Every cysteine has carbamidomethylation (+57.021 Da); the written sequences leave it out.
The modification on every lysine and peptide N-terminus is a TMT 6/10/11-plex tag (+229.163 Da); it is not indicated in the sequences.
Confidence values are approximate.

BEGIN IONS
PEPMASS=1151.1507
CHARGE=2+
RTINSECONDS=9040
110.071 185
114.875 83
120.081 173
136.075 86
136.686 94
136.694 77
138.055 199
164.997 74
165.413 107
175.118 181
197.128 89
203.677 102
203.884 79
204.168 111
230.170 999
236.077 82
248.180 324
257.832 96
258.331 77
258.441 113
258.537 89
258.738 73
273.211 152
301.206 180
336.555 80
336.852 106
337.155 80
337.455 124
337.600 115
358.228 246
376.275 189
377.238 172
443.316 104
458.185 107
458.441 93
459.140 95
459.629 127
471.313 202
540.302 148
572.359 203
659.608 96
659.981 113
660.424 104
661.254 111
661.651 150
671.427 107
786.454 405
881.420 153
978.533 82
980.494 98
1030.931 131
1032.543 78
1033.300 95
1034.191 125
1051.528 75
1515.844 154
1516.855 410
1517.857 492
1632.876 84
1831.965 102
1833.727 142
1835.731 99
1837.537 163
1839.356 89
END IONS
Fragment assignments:
m/z 175.118: y1 +R
m/z 978.533: y9
m/z 1515.844: y14
m/z 301.206: b1 +A
m/z 358.228: b2 +G
m/z 471.313: b3 +L
m/z 572.359: b4 +T
m/z 671.427: b5 +V
m/z 786.454: b6 +D
m/z 273.211: a1
m/z 443.316: a3
m/z 120.081: imm F
m/z 230.170: intact tag
Putative peptide: AGLTVDPVIVEAFLASLSNR, fairly confident, 90%
Monoisotopic mass: 2300.2943 Da
Mass error: -3.2 ppm
Matched intensity: 33%
Bonds covered: 8 of 19
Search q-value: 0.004
From protein: Phosphatidylinositol 4-kinase alpha (Pi4ka, E9Q3L2)
Protein positions: 582-601
Organism: Mus musculus
Neutral mass: 2300.287 Da
Order taken from the database: P7-E11, A12-N19

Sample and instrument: The sample is from Mus musculus. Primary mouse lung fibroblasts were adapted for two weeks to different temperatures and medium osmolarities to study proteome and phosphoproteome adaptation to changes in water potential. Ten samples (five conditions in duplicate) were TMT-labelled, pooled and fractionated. Conditions of this sample: material: primary lung fibroblasts; tmt channels: control, hypoosmotic, hyperosmotic, low temperature, high temperature (duplicates) mixed in one run. Protease for the digest: trypsin. Tandem mass spectra were obtained on Q Exactive by means of HCD fragmentation.